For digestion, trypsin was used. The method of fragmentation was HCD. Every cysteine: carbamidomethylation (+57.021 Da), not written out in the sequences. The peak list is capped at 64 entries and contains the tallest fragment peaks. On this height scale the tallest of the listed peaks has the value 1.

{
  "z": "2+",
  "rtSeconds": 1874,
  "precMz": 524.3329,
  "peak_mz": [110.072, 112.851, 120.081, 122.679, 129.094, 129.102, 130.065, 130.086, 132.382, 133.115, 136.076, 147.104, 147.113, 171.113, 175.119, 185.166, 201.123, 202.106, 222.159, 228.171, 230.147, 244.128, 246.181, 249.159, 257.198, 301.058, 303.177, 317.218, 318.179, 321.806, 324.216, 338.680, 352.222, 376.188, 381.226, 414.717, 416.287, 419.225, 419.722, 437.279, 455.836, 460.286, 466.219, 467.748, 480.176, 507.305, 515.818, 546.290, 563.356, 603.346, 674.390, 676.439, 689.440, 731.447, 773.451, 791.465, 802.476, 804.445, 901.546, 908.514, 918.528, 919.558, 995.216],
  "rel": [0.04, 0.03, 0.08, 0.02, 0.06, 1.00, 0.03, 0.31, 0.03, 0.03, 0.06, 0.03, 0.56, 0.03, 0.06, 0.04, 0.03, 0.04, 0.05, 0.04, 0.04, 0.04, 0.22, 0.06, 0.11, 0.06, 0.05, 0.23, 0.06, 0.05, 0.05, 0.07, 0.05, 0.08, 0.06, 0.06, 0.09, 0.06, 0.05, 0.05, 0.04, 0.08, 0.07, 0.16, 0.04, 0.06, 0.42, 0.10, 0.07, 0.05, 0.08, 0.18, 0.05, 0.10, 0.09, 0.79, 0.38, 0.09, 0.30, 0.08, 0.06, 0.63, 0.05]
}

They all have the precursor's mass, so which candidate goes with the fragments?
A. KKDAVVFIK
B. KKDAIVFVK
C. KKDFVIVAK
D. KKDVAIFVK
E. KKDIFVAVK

Option E.

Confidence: firm
Ion assignments: 129.10 y1-H2O, 791.47 y7, 919.56 y8, 147.11 y1, 515.82 precursor-NH3^2+, 802.48 b7, 130.09 y1-NH3, 901.55 b8, 317.22 y3, 246.18 y2, 676.44 y6, 257.20 b2, 731.45 b6, 416.29 y4, 773.45 y7-H2O, 120.08 imm F, 460.29 y8^2+, 376.19 internal-DIF, 563.36 y5, 318.18 internal-FVA, 228.17 y2-H2O, 244.13 internal-KD, 171.11 internal-VA